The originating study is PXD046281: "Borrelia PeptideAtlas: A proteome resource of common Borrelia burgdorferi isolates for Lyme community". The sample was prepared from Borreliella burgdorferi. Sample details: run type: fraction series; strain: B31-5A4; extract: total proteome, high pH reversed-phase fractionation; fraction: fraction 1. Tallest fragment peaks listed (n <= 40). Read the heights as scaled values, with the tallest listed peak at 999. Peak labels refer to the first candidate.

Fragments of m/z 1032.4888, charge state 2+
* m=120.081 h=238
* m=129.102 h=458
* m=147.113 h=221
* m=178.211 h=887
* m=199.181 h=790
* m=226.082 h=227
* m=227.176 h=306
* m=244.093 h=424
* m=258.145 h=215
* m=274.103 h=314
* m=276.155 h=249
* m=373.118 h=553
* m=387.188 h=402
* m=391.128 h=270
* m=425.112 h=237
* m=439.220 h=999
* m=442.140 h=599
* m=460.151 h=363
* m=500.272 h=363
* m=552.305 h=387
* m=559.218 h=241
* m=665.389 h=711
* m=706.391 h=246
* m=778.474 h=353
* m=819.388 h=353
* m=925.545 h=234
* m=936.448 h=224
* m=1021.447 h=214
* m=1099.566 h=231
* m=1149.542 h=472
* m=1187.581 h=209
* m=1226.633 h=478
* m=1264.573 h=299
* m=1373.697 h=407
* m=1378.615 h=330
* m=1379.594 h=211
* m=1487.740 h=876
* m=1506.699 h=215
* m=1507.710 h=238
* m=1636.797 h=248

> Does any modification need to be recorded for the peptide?
Yes; oxidation on M3.

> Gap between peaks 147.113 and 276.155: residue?
Peak-to-peak difference 129.042; matches glutamate (E), residue mass 129.043.

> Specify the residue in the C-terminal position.
K = lysine.

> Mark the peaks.
147.11 y1 +K
276.16 y2 +E
439.22 y3 +Y
552.31 y4 +I
665.39 y5 +L
778.47 y6 +I
925.55 y7 +F
1226.63 y10 +DDA
1373.70 y11 +F
1487.74 y12 +N
244.09 b2 +EN
391.13 b3 +M(+15.99)
129.10 y1-H2O
258.15 y2-H2O
226.08 b2-H2O
373.12 b3-H2O
460.15 b4-H2O
559.22 b5-H2O
199.18 IL-CO internal
227.18 IL internal
120.08 F immonium

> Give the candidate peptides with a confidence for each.
ENM(+15.99)SVNFDDAFILIYEK
How sure: almost certain, 99%

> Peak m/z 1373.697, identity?
At m/z 1373.697: y11, corresponding to the last 11 residues (FDDAFILIYEK), charge 1+.

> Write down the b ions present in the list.
b2 and b3.

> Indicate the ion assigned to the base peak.
The peak at m/z 439.220 comes from y3, that is, the last 3 residues (YEK), charge 1+.

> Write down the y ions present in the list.
y1, y2, y3, y4, y5, y6, y7, y10, y11 and y12.